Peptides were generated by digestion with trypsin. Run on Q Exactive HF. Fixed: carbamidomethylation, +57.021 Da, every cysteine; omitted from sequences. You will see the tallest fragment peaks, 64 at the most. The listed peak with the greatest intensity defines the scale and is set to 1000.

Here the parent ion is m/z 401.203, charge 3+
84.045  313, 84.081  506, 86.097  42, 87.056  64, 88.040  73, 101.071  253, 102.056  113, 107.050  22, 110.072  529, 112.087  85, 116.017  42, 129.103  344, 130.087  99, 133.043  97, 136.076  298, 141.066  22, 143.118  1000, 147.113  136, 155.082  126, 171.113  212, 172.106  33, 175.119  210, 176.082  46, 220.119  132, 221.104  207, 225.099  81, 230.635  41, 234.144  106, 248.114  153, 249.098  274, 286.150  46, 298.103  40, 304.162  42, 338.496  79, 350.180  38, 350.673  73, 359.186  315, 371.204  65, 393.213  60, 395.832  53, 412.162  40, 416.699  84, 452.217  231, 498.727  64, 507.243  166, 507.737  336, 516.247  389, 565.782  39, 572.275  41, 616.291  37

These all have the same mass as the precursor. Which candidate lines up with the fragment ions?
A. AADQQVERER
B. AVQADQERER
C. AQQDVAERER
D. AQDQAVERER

Candidate B. Ion types: b and y; matched: 4 for A, 9 for B, 4 for C and 4 for D.

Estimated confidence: confident
Explained peaks: Imm-E-18 (84.045), Imm-D (88.040), Imm-Q (101.071), Imm-E (102.056), Imm-R-17 (112.087), a2 (143.118), b2 (171.113), y1 (175.119), y3(2+) (230.635), y2-18 (286.150), y2 (304.162), y5-18(2+) (350.180), y5-17(2+) (350.673), y5(2+) (359.186), y6(2+) (416.699), y7(2+) (452.217), y8-18(2+) (507.243), y8-17(2+) (507.737), y8(2+) (516.247), y9(2+) (565.782), y4-17 (572.275)